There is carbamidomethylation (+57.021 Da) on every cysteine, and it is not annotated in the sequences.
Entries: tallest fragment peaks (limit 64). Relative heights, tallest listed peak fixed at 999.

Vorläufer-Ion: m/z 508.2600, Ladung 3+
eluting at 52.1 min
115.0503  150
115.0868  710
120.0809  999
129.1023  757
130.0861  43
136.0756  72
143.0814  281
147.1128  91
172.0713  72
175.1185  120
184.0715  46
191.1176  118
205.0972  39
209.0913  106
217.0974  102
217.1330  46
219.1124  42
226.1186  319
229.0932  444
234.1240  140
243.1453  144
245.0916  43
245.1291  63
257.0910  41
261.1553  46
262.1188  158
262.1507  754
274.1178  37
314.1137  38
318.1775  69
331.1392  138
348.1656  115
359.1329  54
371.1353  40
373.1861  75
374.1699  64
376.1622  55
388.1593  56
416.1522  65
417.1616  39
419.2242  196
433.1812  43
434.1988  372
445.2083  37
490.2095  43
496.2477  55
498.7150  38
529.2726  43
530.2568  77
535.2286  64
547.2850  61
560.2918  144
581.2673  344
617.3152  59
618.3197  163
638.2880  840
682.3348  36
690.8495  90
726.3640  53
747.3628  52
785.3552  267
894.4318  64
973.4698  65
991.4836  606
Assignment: AAFNKPFEAQTGNK
Reliability: 99%
PTMs: none
Formula: C68H103N19O21
Theoretical neutral mass: 1521.7576 Da
Precursor error: +0.4 ppm
Share of listed intensity explained: 53%
Bonds covered: 13 of 13
Observed mass: 1521.758 Da
Fragment ions: a2 115.0868; F immonium 120.0809; y1-H2O 129.1023; y1-NH3 130.0861; b2 143.0814; y1 147.1128; int(GN) 172.0713; int(AF-CO) 191.1176; int(PF-CO) 217.1330; int(AF) 219.1124; int(FN-CO) 234.1240; y2-H2O 243.1453; int(PF) 245.1291; y2 261.1553; int(FN) 262.1188; y3 318.1775; int(PFE) 374.1699; y4 419.2242; int(PFEA) 445.2083; y9++ 496.2477; y5-H2O 529.2726; y5-NH3 530.2568; y5 547.2850; y10++ 560.2918; y11++ 617.3152; y6 618.3197; y12-NH3++ 682.3348; y12++ 690.8495; y13++ 726.3640; y7 747.3628; y8 894.4318; y9-H2O 973.4698; y9 991.4836
Looks chimeric with: GGNFGFGDSR, 2+, precursor 507.23. Ions: b2 115.0503; y1 175.1185; b3 229.0932; y2 262.1507; b4 376.1622; b5 433.1812; y4 434.1988; y5 581.2673; y6 638.2880; y7 785.3552

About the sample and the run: Proteins were proteolysed with trypsin. These are HCD spectra acquired on Q Exactive HF.